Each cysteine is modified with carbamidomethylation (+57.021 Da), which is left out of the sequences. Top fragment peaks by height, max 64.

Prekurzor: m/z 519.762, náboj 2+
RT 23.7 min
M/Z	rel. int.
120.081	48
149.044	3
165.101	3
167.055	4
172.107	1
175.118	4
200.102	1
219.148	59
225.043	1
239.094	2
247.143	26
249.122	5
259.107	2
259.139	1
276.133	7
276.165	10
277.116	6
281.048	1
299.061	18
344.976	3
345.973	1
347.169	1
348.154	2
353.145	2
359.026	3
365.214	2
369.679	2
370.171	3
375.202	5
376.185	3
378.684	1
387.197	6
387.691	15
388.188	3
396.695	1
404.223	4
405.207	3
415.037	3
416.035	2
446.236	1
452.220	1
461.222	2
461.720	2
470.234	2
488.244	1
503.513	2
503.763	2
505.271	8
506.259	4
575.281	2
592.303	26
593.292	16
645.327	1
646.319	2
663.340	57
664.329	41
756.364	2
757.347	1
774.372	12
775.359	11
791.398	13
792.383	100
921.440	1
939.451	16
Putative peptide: VFQ[Deamidated]ASTQTR
Reliability: 90%
Next best: VFQASTQ[Deamidated]TR (5%)
The doubt is over which residue is modified.
Mods: deamidation on Q3
Formula: C44H71N13O16
Calculated monoisotopic mass: 1037.5142 Da
Matched intensity: 73%
Bonds covered: 8 of 8
Protein match: Myeloid leukemia factor 1 (MLF1, P58340)
Residues: 123-131
Protein's organism: Homo sapiens
Measured neutral mass: 1037.509 Da
Stretches of unproven order: none
Fragment annotation (top candidate):
y(7) 792.383
a(2) 219.148
y(6) 663.340
F immonium 120.081
b(2) 247.143
y(5) 592.303
y(8) 939.451
y(7)-H2O^2 387.691
y(7)-H2O 774.372
y(7)-NH3 775.359
y(2) 276.165
y(4) 505.271
y(3)-NH3 387.197
internal FQ[Deamidated] 277.116
internal FQ[Deamidated]-CO 249.122
y(3) 404.223
y(1) 175.118
b(3) 376.185
y(8)^2 470.234
internal FQ[Deamidated]A 348.154
y(6)-NH3 646.319
y(8)-NH3^2 461.720
y(8)-H2O^2 461.222
y(5)-NH3 575.281
y(2)-NH3 259.139
y(6)-H2O 645.327
y(4)-NH3 488.244
y(7)^2 396.695
y(8)-H2O 921.440

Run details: The sample derives from Homo sapiens. The enzyme used for digestion was trypsin. Fragmentation was carried out by HCD.